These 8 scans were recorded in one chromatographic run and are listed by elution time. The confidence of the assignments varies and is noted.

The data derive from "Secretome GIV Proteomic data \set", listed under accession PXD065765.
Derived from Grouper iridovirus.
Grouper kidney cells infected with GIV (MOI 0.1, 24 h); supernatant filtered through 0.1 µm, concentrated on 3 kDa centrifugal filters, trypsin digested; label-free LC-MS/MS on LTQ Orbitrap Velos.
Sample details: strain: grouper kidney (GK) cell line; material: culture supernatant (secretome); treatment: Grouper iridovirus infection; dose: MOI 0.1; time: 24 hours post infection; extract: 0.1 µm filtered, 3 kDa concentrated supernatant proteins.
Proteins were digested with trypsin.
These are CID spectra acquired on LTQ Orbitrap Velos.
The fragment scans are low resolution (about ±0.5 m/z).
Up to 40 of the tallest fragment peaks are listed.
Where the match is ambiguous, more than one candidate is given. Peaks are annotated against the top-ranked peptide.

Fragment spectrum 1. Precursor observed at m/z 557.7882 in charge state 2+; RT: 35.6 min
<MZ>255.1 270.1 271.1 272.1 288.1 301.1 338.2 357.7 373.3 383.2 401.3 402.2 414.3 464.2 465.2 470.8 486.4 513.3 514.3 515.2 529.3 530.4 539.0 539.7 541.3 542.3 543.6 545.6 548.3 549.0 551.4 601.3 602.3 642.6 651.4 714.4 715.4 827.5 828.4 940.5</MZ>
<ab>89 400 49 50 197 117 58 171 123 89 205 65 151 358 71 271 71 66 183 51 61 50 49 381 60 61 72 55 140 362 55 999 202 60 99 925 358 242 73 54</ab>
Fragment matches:
y3 +C(+57.02)ER: 464.2
y4 +H: 601.3
y4++: 301.1
y5 +L: 714.4
y5++: 357.7
y6 +I: 827.5
y6++: 414.3
b3 +SSL: 288.1
b4 +I: 401.3
b6 +LH: 651.4
b3-H2O: 270.1
b4-H2O: 383.2
a4: 373.3
a5: 486.4
y7++ or b8++: 470.8
b5 or y8++: 514.3
p-H2O++: 549.0
b4 M+1: 402.2
y3 M+1: 465.2
y4 M+1: 602.3
y5 M+1: 715.4
y6 M+1: 828.4
Putative peptide: SSLILHC(+57.02)ER
Confidence in the match: very high, 99%
Theoretical neutral mass: 1113.5601 Da; Error: +1.6 ppm; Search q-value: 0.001; Taxon: Grouper iridovirus; Measured neutral mass: 1113.562 Da

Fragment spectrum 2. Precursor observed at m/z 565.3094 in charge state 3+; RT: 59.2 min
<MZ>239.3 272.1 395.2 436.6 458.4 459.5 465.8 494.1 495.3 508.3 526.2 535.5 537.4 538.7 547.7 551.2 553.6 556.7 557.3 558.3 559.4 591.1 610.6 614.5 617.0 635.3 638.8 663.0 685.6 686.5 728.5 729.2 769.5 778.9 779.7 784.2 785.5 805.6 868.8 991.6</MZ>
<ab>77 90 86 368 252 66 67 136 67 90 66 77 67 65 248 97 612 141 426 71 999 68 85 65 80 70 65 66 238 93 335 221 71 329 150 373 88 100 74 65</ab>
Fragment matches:
y2 +PR: 272.1
y3 +W: 458.4
y4 +V: 557.3
y5 +K: 685.6
y6 +V: 784.2
y7++ +S: 436.6
y8++ +D: 494.1
y10++ +QI: 614.5
y12++ +LN(+0.98): 728.5
y13++ +T: 778.9
b2 +HT: 239.3
y11-H2O++: 663.0
b9-H2O: 991.6
p-H2O+++: 559.4
y3 M+1: 459.5
y4 M+1: 558.3
y5 M+1: 686.5
Putative peptide: HTLN(+0.98)QIDSVKVWPR
Confidence in the match: low, 55%
Other contenders: HTLNQ(+0.98)IDSVKVWPR - very low, 20%; HTLNQIDSVKVWPR via the M+1 peak - very low, 10%
Taxon: Bos taurus; Measured neutral mass: 1692.906 Da

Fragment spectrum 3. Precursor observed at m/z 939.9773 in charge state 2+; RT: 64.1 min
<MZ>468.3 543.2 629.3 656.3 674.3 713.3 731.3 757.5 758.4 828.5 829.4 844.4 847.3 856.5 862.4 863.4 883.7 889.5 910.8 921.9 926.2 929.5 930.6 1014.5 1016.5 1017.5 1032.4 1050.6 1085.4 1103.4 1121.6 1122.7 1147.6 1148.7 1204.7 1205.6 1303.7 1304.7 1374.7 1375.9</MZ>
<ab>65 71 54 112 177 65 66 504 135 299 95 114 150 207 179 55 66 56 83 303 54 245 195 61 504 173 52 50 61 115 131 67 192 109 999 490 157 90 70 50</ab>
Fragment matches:
y7: 757.5
y8 +A: 828.5
y9 +T: 929.5
y10 +S: 1016.5
y11 +M: 1147.6
y12 +G: 1204.7
y13 +V: 1303.7
y14 +A: 1374.7
b7: 674.3
b8 +G: 731.3
b9 +M: 862.4
b11 +ST: 1050.6
b12 +A: 1121.6
b7-H2O: 656.3
b8-H2O: 713.3
b9-H2O: 844.4
b11-H2O: 1032.4
b12-H2O: 1103.4
y7 M+1: 758.4
y8 M+1: 829.4
b9 M+1: 863.4
y10 M+1: 1017.5
b12 M+1: 1122.7
y11 M+1: 1148.7
y12 M+1: 1205.6
y13 M+1: 1304.7
y14 M+1: 1375.9
Putative peptide: LMGSDAVGMSTAPETIVAK via the M+1 peak
Confidence in the match: high, 90%
Theoretical neutral mass: 1876.9274 Da; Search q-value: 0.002; Taxon: Grouper iridovirus; Measured neutral mass: 1877.940 Da (M+1 peak)

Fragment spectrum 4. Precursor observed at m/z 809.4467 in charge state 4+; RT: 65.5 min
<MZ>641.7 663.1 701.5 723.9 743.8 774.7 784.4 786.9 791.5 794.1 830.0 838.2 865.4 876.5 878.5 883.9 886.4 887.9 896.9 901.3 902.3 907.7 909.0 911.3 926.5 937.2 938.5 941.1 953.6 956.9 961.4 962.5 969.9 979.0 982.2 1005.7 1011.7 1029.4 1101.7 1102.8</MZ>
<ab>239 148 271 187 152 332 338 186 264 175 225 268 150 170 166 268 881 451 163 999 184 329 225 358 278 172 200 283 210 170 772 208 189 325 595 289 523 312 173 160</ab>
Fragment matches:
y6: 701.5
y15++: 887.9
y16++ +F: 961.4
y20+++: 784.4
y22+++ +NE: 865.4
y24+++ +VK: 941.1
y25+++ +L: 979.0
b10: 1101.7
Putative peptide: TTVLVKNEESLVFVQ(+0.98)TDKPIYKPEQTVK
Confidence in the match: very low, 20%
Other contenders: TTVLVKNEESLVFVQTDKPIYKPEQTVK via the M+1 peak - very low, 20%; TTVLVKNEESLVFVQTDKPIYKPEQ(+0.98)TVK - very low, 10%; TTVLVKN(+0.98)EESLVFVQTDKPIYKPEQTVK - very low, 10%
Measured neutral mass: 3233.758 Da

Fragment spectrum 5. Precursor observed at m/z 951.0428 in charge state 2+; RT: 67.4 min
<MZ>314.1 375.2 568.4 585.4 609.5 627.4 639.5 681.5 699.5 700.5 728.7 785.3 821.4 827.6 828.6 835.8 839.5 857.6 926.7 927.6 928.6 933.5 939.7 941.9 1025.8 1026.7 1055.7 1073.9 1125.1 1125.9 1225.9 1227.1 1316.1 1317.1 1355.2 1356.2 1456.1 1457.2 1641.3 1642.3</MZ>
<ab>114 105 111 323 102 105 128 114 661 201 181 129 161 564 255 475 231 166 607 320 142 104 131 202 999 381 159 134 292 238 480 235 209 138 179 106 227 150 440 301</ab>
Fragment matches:
y3 +DLK: 375.2
y5 +PI: 585.4
y6 +N: 699.5
y7 +K: 827.6
y8 +V: 926.7
y9 +V: 1025.8
y10 +V: 1125.1
y11 +T: 1225.9
y12 +E: 1355.2
y13 +T: 1456.1
y13++: 728.7
y14++ +I: 785.3
y15++ +T: 835.8
b10: 1073.9
b12 +KN: 1316.1
b15 +PID: 1641.3
b15++: 821.4
y5-NH3: 568.4
y6-H2O: 681.5
b3-H2O: 314.1
b8-H2O: 857.6
b10-H2O: 1055.7
p-H2O++: 941.9
y6 M+1: 700.5
y7 M+1: 828.6
y8 M+1: 927.6
y9 M+1: 1026.7
y10 M+1: 1125.9
y11 M+1: 1227.1
b12 M+1: 1317.1
y12 M+1: 1356.2
y13 M+1: 1457.2
b15 M+1: 1642.3
Putative peptide: TETITETVVVKNPIDLK via the M+1 peak
Confidence in the match: very high, 99%
Theoretical neutral mass: 1899.0565 Da; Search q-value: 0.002; Taxon: Grouper iridovirus; Measured neutral mass: 1900.071 Da (M+1 peak)

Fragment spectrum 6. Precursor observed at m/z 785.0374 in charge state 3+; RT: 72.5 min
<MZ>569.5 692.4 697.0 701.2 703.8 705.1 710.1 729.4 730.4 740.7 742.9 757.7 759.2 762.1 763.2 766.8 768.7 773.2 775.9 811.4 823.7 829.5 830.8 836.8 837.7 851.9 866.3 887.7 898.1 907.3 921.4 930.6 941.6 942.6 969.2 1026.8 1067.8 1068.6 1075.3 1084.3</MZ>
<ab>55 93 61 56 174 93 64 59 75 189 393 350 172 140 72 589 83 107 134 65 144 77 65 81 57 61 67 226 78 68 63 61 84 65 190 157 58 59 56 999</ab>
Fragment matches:
y11++: 569.5
y15++: 823.7
y16++ +Q: 887.7
y17++ +Y: 969.2
y18++ +D: 1026.8
y19++ +D: 1084.3
y14++ or b13++: 759.2
Putative peptide: SVDDYQECYLAMVPSHAVVAR
Confidence in the match: high, 90%
Theoretical neutral mass: 2352.0879 Da; Error: +1.1 ppm; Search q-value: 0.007; Taxon: Bos taurus; Measured neutral mass: 2352.090 Da

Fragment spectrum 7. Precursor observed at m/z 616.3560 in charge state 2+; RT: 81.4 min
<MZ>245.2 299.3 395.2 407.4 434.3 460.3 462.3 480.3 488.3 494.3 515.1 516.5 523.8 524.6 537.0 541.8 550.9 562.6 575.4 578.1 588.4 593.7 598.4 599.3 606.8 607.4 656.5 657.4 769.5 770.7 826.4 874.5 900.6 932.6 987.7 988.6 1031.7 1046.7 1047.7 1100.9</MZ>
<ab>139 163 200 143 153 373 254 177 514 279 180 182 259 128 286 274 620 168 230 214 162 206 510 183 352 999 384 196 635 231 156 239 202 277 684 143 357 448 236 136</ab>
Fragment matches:
y2 +LL: 245.2
y8: 900.6
y9 +M: 1031.7
y9++: 516.5
b5: 575.4
b8 +EGL: 874.5
b9 +L: 987.7
b10++ +L: 550.9
p-H2O++: 607.4
b9 M+1: 988.6
Putative peptide: VTMDKEGLLLL
Confidence in the match: very high, 99%
Theoretical neutral mass: 1230.6894 Da; Error: +6.6 ppm; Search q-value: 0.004; Taxon: Bos taurus; Measured neutral mass: 1230.697 Da

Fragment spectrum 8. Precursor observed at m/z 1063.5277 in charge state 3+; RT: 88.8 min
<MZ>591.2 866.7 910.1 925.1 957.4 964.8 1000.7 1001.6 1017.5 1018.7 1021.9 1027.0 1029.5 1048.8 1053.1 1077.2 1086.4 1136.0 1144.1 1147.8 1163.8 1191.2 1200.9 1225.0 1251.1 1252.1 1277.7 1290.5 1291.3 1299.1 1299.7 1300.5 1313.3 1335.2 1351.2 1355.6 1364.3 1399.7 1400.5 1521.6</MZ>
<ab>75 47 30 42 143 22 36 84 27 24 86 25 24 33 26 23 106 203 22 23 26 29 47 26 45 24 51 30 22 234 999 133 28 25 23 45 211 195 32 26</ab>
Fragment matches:
y9: 1001.6
y18++: 957.4
y21++ +VEE: 1136.0
y24++ +PTE: 1299.7
y25++ +E: 1364.3
y26++ +A: 1399.7
b6: 591.2
b10: 1017.5
y19++ or b20-H2O++: 1021.9
y20++ or b21-NH3++: 1086.4
Putative peptide: DAGFAEPTEVEEPSN(+0.98)DVVTAKDLLALTEAR
Confidence in the match: high, 90%
Theoretical neutral mass: 3187.5408 Da; Error: +6.4 ppm; Taxon: Grouper iridovirus; Measured neutral mass: 3187.561 Da